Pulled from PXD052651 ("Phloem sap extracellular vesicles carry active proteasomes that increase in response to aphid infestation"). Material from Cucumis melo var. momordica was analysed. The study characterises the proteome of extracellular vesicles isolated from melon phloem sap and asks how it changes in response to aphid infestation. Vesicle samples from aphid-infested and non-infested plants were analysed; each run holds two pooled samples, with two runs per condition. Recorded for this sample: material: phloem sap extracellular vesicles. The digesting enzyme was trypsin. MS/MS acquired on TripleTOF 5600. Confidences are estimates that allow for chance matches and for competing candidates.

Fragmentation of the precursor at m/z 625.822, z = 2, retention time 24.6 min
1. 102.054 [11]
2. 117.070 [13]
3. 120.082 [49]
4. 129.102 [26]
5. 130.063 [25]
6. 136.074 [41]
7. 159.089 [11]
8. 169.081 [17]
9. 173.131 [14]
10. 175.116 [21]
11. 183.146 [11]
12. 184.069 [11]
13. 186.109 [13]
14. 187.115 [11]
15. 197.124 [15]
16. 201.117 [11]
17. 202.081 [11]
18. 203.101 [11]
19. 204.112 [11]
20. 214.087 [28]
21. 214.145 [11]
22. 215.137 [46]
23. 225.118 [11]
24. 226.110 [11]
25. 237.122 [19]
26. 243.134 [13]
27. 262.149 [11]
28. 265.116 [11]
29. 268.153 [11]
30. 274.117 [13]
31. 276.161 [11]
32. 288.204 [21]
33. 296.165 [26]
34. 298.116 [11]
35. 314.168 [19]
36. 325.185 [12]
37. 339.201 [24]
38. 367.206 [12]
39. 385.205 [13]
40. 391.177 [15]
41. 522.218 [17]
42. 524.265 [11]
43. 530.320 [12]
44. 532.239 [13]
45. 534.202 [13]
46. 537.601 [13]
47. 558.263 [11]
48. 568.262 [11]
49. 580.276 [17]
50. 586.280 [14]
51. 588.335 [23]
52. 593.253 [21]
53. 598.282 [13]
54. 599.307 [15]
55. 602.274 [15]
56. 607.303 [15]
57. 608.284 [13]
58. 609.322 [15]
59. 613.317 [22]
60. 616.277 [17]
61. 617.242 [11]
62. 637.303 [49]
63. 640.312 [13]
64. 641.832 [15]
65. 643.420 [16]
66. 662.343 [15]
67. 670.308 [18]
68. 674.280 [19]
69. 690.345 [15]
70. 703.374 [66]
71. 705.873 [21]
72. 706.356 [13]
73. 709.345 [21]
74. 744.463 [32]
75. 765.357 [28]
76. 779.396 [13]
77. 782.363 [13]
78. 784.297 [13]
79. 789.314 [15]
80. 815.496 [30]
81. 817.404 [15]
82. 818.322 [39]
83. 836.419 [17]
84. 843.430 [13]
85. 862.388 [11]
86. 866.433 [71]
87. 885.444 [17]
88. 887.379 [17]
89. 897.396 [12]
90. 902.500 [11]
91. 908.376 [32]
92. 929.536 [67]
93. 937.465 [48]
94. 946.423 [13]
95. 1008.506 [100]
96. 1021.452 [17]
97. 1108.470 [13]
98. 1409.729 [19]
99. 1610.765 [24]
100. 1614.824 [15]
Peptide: EIAAYDIQTAR
Estimated confidence: high, 99%
Theoretical neutral mass: 1249.6303 Da
Intensity explained: 24%
Protein: Ubiquitin thioesterase OTU (E5676_scaffold142G001140, A0A5D3DIA7)
Residues: 254-264
Organism: Cucumis melo
Measured neutral mass: 1249.629 Da
Assignments: y1 +R at 175.116 | y5 at 588.335 | y6 +D at 703.374 | y7 +Y at 866.433 | y8 +A at 937.465 | y9 +A at 1008.506 | b2 +EI at 243.134 | b3 +A at 314.168 | b4 +A at 385.205 | b2-18 at 225.118 | a1 at 102.054 | a2 at 215.137 | immonium Y at 136.074